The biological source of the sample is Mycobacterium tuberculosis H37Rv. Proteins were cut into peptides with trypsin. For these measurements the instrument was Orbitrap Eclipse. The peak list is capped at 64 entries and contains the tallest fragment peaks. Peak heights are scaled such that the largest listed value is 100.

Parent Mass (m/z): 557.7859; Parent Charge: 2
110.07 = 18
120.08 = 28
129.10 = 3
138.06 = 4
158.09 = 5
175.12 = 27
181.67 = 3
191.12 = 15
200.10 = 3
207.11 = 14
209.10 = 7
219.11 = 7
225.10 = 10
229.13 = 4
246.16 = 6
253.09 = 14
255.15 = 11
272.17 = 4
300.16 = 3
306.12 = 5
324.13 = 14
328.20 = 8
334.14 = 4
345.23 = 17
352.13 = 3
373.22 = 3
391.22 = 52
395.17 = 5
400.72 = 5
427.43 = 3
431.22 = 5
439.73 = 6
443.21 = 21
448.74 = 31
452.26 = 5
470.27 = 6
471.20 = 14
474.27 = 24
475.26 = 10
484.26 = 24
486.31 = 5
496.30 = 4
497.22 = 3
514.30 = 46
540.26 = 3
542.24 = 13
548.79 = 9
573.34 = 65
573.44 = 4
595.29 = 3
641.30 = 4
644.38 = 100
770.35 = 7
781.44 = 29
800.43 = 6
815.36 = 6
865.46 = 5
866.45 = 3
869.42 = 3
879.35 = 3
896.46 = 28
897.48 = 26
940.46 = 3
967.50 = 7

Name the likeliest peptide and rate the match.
{"FADHAVEVAR": "almost certain"}

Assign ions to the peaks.
644.38,y6
573.34,y5
391.22,y7^2+
448.74,y8^2+
781.44,y7
896.46,y8
120.08,immonium F
175.12,y1
474.27,y4
484.26,y9^2+
443.21,a4
110.07,immonium H
345.23,y3
191.12,a2
324.13,internal ADH
471.20,b4
253.09,internal DH
542.24,b5
225.10,internal DH-28
548.79,parent-18^2+
328.20,y3-17
219.11,b2
209.10,internal HA
770.35,b7
967.50,y9
439.73,y8-18^2+
246.16,y2
395.17,internal ADHA
158.09,y1-17
641.30,b6
334.14,b3
229.13,y2-17
869.42,b8
940.46,b9
300.16,internal AVE

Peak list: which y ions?
y1, y2, y3, y4, y5, y6, y7, y8 and y9.